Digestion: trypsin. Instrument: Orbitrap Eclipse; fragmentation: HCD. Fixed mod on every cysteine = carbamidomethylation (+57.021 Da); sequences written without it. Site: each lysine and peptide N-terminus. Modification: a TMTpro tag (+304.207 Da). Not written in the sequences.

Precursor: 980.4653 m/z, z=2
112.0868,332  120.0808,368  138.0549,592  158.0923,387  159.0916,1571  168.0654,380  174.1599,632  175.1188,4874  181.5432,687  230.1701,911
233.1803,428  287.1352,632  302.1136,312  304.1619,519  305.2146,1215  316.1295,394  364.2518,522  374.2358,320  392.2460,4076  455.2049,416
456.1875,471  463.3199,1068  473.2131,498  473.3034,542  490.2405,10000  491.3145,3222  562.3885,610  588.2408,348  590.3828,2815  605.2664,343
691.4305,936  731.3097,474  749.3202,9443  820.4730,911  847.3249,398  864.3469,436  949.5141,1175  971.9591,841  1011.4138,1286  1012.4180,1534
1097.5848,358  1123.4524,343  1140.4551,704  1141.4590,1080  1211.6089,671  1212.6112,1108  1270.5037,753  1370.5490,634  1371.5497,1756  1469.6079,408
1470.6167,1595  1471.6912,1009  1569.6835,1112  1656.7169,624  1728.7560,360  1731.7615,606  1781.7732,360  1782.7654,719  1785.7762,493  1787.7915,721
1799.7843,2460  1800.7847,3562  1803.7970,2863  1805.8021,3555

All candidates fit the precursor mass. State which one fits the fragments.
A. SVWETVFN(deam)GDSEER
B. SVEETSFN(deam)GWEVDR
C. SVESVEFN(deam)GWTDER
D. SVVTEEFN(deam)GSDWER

D, peptide SVVTEEFN(deam)GSDWER. Matches (b and y ions) = 5 for A, 4 for B, 5 for C and 17 for D.

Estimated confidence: firm
Fragment ions: imm(R-NH3) at 112.0868, imm(F) at 120.0808, y1-NH3+ at 158.0923, imm(W) at 159.0916, y1+ at 175.1188, y2-NH3+ at 287.1352, int. DW at 302.1136, y2+ at 304.1619, cleaved tag at 305.2146, int. WE at 316.1295, a1+ at 364.2518, b1+ at 392.2460, a2+ at 463.3199, y3-NH3+ at 473.2131, b2-H2O+ at 473.3034, y3+ at 490.2405, b2+ at 491.3145, a3+ at 562.3885, y4-NH3+ at 588.2408, b3+ at 590.3828, y4+ at 605.2664, b4+ at 691.4305, y6-H2O+ at 731.3097, y6+ at 749.3202, b5+ at 820.4730, y7-NH3+ at 847.3249, y7+ at 864.3469, b6+ at 949.5141, precursor-NH3++ at 971.9591, y8+ at 1011.4138, y8+ isotope at 1012.4180, y9+ at 1140.4551, b8+ at 1211.6089, y11+ at 1370.5490, y12+ at 1469.6079